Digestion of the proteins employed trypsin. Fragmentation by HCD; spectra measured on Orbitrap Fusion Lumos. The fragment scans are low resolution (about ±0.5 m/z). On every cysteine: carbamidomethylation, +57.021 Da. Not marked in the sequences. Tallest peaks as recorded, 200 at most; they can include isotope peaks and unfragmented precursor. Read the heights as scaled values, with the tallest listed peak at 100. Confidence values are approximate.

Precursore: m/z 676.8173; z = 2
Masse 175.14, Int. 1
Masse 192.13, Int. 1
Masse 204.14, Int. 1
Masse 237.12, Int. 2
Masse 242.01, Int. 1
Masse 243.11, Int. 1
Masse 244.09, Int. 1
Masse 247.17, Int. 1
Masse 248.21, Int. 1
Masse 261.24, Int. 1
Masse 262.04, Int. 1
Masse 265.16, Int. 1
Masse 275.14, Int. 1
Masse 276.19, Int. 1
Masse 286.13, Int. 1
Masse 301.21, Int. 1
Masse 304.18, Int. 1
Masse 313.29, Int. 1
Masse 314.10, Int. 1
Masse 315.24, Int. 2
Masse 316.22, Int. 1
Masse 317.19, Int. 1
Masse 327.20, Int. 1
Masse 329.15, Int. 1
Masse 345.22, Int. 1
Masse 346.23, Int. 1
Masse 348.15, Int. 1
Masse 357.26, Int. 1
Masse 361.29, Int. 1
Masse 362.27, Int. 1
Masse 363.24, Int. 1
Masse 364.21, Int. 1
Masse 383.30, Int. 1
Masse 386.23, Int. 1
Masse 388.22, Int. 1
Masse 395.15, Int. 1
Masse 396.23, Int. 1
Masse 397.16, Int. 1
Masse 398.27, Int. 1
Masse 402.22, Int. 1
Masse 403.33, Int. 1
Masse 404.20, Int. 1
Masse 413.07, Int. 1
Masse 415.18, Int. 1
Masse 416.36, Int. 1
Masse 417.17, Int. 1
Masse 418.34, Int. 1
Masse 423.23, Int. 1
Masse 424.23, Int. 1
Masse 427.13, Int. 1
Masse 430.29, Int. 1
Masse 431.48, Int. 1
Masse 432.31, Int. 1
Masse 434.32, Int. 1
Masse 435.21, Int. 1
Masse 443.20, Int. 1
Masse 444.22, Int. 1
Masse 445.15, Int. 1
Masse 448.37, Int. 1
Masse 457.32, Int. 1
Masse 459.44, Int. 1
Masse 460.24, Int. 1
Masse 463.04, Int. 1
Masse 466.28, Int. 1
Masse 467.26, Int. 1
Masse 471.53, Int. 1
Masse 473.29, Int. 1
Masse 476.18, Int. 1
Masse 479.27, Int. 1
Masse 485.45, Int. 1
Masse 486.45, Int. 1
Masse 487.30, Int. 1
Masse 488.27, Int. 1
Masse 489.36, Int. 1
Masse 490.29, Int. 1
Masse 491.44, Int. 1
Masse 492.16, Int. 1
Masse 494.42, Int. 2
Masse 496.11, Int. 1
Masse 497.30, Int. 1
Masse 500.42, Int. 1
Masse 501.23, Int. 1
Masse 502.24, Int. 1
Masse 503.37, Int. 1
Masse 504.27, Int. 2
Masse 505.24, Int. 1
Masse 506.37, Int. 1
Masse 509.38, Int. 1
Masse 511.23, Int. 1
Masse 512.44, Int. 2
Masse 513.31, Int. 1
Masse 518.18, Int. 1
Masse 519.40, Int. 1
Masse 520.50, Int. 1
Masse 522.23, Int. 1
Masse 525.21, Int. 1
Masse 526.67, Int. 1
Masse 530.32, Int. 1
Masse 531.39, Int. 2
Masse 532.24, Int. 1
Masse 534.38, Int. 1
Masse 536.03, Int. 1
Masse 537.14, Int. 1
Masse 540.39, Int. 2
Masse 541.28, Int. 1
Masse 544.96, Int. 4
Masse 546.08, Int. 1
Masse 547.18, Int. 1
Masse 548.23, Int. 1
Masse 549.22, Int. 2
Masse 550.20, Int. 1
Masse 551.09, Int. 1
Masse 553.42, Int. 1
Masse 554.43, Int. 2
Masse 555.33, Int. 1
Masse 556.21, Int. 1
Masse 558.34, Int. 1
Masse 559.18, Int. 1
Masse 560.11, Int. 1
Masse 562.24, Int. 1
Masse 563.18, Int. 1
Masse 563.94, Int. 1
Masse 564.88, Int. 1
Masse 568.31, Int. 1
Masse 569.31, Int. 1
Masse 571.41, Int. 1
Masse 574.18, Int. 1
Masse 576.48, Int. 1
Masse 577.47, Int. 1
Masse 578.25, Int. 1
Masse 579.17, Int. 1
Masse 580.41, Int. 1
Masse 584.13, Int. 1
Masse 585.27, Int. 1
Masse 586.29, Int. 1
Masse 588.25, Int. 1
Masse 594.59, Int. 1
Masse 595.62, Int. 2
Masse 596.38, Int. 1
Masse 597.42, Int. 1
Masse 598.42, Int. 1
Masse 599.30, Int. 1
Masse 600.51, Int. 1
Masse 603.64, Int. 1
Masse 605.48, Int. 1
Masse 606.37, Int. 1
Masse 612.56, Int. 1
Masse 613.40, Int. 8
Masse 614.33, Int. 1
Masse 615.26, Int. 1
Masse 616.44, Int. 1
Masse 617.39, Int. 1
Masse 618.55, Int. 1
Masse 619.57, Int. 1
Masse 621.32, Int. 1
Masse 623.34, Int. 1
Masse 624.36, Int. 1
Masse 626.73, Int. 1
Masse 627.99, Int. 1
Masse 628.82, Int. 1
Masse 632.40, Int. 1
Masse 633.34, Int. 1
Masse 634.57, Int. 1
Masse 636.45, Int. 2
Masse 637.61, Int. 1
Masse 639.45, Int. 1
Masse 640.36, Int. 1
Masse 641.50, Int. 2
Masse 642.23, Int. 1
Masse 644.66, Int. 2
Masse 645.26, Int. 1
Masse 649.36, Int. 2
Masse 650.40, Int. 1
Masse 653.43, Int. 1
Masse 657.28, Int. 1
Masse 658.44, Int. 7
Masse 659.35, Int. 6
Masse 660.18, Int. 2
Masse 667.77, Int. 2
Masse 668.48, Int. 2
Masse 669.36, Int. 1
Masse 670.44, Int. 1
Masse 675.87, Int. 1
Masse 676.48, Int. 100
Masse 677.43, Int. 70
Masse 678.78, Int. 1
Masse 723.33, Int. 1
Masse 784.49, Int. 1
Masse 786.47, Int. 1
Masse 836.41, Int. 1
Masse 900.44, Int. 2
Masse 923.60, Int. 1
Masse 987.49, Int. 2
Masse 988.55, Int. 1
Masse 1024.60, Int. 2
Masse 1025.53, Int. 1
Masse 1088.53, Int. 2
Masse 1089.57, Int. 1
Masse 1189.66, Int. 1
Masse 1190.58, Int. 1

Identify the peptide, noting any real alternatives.
YTTSNM[+15.9949]VHQAGK (very strong, 99%)

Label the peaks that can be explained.
544.96 y10++
987.49 y9+
1088.53 y10+
237.12 a2+
540.39 y5+
900.44 y8+
549.22 b5-H2O+
204.14 y2+
639.45 y6+
786.47 y7+
1089.57 y10+ isotope
265.16 b2+
247.17 b2-H2O+
348.15 b3-H2O+
275.14 y3+
1189.66 y11+
988.55 y9+ isotope
550.20 b5-H2O+ isotope
621.32 y6-H2O+

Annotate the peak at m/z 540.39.
The m/z 540.39 peak is y5+, meaning the last 5 residues (HQAGK), charge 1+.